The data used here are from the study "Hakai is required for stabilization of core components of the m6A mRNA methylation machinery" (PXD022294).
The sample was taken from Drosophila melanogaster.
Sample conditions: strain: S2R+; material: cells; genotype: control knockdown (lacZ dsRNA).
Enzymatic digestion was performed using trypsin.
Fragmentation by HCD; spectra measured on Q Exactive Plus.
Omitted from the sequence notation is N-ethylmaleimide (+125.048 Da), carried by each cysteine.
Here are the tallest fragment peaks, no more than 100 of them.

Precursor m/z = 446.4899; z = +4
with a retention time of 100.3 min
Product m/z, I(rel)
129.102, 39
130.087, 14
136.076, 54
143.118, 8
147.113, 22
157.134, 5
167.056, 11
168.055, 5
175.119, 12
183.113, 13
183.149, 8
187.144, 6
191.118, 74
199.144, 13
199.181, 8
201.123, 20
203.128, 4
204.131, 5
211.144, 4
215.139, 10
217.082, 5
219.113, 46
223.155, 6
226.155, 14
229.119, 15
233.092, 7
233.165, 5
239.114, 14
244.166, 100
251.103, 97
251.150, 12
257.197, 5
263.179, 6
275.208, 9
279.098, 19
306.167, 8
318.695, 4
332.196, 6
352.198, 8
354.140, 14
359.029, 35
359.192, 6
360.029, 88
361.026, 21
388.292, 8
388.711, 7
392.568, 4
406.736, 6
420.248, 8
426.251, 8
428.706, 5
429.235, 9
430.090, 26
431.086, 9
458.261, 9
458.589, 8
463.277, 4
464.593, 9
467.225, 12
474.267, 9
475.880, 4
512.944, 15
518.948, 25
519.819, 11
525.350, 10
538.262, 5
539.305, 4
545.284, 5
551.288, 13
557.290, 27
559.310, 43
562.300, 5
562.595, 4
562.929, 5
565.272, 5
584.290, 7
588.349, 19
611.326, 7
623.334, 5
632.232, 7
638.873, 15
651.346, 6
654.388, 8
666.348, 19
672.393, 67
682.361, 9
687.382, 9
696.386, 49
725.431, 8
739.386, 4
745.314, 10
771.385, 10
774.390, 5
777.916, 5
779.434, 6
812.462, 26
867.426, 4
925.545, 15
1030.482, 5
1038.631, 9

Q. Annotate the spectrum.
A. 147.113 (y(1) +K); 275.208 (y(2) +K); 388.292 (y(3) +L); 525.350 (y(4) +H); 263.179 (y(4)(2+)); 654.388 (y(5) +E); 725.431 (y(6) +A); 812.462 (y(7) +S); 406.736 (y(7)(2+)); 925.545 (y(8) +L); 463.277 (y(8)(2+)); 1038.631 (y(9) +L); 519.819 (y(9)(2+)); 588.349 (y(10)(2+) +H); 392.568 (y(10)(3+)); 638.873 (y(11)(2+) +T); 426.251 (y(11)(3+)); 696.386 (y(12)(2+) +D); 464.593 (y(12)(3+)); 777.916 (y(13)(2+) +Y); 518.948 (y(13)(3+)); 557.290 (y(14)(3+) +D); 229.119 (b(2) +ID); 745.314 (b(6)); 129.102 (y(1)-H2O); 130.087 (y(1)-NH3); 257.197 (y(2)-H2O); 318.695 (y(5)-H2O(2+)); 687.382 (y(12)-H2O(2+)); 201.123 (a(2)); 352.198 (internal THL); 354.140 (internal DTH); 467.225 (internal DTHL); 136.076 (imm. Y)

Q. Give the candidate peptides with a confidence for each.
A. IDYDTHLLSAEHLKK
Chance of being right: 99%
Other contenders: n/a

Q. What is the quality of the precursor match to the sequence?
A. theoretical_mz=446.4901; error=-0.4 ppm.

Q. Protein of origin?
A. Zinc finger protein on ecdysone puffs (Pep, P41073), residues 332 to 346; number of other genes with the same peptide: 1.

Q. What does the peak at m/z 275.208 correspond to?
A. Ion y(2) is the peak at m/z 275.208: the last 2 residues (KK), charge 1+.